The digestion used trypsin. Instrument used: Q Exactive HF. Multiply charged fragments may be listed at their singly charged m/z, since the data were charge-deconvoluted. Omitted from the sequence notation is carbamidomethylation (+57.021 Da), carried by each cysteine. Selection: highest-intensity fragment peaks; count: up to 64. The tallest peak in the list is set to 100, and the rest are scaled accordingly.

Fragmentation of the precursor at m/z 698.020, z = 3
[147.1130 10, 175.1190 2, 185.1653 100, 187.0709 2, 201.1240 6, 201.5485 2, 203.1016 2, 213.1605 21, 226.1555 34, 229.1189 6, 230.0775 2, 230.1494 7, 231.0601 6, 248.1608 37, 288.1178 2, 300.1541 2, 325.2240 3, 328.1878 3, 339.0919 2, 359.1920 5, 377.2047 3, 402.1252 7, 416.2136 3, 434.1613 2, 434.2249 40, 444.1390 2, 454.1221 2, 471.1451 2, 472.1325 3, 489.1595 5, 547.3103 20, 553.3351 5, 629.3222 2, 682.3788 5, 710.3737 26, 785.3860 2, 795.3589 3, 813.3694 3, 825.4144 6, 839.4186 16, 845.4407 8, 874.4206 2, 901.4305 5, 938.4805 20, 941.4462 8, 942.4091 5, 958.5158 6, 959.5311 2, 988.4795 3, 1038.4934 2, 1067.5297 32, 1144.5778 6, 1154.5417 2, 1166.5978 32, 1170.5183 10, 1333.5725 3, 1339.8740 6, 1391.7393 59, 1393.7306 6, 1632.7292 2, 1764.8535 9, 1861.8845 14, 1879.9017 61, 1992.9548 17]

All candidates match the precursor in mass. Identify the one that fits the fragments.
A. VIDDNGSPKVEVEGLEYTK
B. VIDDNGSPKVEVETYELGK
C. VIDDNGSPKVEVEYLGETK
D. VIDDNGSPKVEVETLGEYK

VIDDNGSPKVEVEYLGETK, candidate C. How many b and y ions does each candidate match? 14 for A, 13 for B, 16 for C and 13 for D.

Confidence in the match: 99%
Labelled peaks: 147.11 -> y1+, 248.16 -> y2+, 377.20 -> y3+, 434.22 -> y4+, 547.31 -> y5+, 710.37 -> y6+, 839.42 -> y7+, 938.48 -> y8+, 1067.53 -> y9+, 1166.60 -> y10+, 1391.74 -> y12+, 825.41 -> y15++, 1764.85 -> y16+, 1879.90 -> y17+, 213.16 -> b2+, 328.19 -> b3+, 230.15 -> y2-H2O+, 359.19 -> y3-H2O+, 416.21 -> y4-H2O+, 874.42 -> y16-NH3++, 1861.88 -> y17-H2O+, 988.48 -> y18-NH3++, 185.17 -> a2+, 187.07 -> internal GE, 201.12 -> internal ID-CO, 226.16 -> internal PK, 229.12 -> internal ID, 230.08 -> internal DN, 231.06 -> internal DD, 288.12 -> internal GET, 300.15 -> internal LGE, 325.22 -> internal PKV, 402.13 -> internal DDNG, 553.34 -> internal PKVEV, 682.38 -> internal PKVEVE